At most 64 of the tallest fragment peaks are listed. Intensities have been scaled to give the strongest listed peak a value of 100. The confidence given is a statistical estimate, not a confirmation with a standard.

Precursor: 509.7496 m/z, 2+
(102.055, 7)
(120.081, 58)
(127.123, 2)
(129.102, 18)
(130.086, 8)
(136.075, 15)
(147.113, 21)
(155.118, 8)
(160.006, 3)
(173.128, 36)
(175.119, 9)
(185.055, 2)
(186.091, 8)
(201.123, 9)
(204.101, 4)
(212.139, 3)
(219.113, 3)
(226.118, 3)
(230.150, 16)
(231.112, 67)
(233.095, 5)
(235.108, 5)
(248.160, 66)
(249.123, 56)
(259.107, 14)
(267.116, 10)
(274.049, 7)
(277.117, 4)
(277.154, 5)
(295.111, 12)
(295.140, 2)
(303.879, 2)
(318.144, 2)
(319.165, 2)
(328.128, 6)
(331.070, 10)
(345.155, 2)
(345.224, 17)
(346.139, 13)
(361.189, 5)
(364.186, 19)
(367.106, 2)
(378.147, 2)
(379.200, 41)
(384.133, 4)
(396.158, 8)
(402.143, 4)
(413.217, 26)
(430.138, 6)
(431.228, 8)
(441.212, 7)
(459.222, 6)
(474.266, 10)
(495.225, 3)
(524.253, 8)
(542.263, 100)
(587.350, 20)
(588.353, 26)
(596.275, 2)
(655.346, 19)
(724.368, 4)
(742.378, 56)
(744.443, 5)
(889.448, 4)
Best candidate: EFSIYMTK (99%)
Calculated monoisotopic mass: 1017.4841 Da | Explained intensity: 69% | Backbone bonds with an ion: 7 of 7 | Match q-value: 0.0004 | Source protein: Aspartate aminotransferase, mitochondrial (GOT2, P00505)
What each peak is:
y4: 542.26
y2: 248.16
Imm-F: 120.08
y6: 742.38
a2: 249.12
y3: 379.20
internal-SI-CO: 173.13
y1: 147.11
internal-SIY: 364.19
y5: 655.35
y1-H2O: 129.10
y2-H2O: 230.15
Imm-Y: 136.08
b2-H2O: 259.11
b3-H2O: 346.14
internal-YM: 295.11
internal-YM-CO: 267.12
internal-SI: 201.12
y4-H2O: 524.25
internal-YMT: 396.16
y1-NH3: 130.09
a1: 102.06
b4-H2O: 459.22
internal-IY: 277.15
y3-H2O: 361.19
internal-MT: 233.10
internal-FS: 235.11
y7: 889.45
b2: 277.12
y6-H2O: 724.37
internal-SIYM: 495.23
internal-YMT-H2O: 378.15

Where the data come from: Sampled organism(s): Homo sapiens. Recorded for this sample: material: right atrium biopsy; clinical group: mitral valve regurgitation; fraction: 4. Proteolytic enzyme: trypsin. Note that the data were acquired on Q Exactive with HCD fragmentation.